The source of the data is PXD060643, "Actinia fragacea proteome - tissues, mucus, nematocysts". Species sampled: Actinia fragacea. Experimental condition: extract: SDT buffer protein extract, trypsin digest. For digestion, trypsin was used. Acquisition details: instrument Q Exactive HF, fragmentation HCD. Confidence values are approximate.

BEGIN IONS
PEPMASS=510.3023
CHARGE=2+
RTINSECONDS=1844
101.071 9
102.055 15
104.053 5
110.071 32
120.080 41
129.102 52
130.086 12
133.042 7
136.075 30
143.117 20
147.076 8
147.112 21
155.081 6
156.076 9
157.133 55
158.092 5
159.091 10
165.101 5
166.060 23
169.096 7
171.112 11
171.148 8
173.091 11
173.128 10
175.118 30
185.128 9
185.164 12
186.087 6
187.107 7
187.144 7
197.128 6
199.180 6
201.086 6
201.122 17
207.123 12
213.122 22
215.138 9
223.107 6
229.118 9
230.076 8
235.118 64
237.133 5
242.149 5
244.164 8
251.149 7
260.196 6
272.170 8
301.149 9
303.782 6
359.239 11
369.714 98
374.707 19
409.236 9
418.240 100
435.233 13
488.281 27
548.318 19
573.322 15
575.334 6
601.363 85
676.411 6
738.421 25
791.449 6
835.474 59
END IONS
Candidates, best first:
1. AIPHLEALR (99%)
Molecular formula: C46H78N14O12
Share of listed intensity explained: 55%
Bond coverage: 6 of 8
From protein: Prefoldin subunit 5-like isoform X1 (LOC116289090, A0A6P8HGW3)
Position in protein: 12-20
Fragment assignments:
imm(E)	102.055
imm(H)	110.071
a2	157.133
y1-NH3	158.092
int EA-CO	173.091
y1	175.118
b2	185.128
int EA	201.086
int PH-CO	207.123
int PH	235.118
int HL	251.149
y3	359.239
y6 2+	369.714
y7-H2O 2+	409.236
y7 2+	418.240
y4	488.281
y5	601.363
y6	738.421
y7	835.474